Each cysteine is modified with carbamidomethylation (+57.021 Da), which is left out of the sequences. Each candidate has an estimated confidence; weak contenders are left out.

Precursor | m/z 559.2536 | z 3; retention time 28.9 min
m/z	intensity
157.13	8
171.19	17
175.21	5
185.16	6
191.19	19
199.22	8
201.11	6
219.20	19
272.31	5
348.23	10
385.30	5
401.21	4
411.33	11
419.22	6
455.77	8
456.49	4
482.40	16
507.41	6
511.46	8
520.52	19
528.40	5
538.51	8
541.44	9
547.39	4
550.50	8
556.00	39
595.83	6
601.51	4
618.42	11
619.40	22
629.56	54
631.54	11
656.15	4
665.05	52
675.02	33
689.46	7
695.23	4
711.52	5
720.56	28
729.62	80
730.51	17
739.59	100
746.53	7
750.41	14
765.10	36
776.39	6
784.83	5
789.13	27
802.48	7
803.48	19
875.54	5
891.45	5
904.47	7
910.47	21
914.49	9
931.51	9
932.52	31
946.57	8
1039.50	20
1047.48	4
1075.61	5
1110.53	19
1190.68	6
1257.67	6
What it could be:
- FAEAFAECMHAHVR: high
PTMs: only the fixed ones
Chemical formula: C73H106N22O20S2
Error: -0.3 ppm
Bond coverage: 12 of 13
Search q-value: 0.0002
Residues the ladder does not order: H12-V13
Assignments: 157.13 is y1-H2O | 175.21 is y1 | 191.19 is a2 | 201.11 is b2-H2O | 219.20 is b2 | 348.23 is b3 | 401.21 is b4-H2O | 411.33 is y3 | 419.22 is b4 | 455.77 is y7 2+ | 482.40 is y4 | 511.46 is y8-H2O 2+ | 520.52 is y8 2+ or b9-H2O 2+ | 556.00 is y9 2+ | 619.40 is y5 | 629.56 is y10 2+ | 665.05 is y11 2+ | 720.56 is y12-H2O 2+ | 729.62 is y12 2+ | 750.41 is y6 | 765.10 is y13 2+ | 910.47 is y7 | 1039.50 is y8 | 1110.53 is y9 | 1257.67 is y10

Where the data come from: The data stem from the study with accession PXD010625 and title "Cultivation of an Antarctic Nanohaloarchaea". Recorded for this sample: run type: fraction series; organism: Candidatus Nanohaloarchaeum antarcticus with Halorubrum lacusprofundi (enrichment co-culture); material: cells (whole cell protein extract); extract: SDS-PAGE gel slice, in-gel trypsin digest; fraction: gel slice 95-175 kDa. Proteins were cut into peptides with trypsin. The data come from Orbitrap Fusion Lumos. The fragment scans are low resolution (about ±0.5 m/z).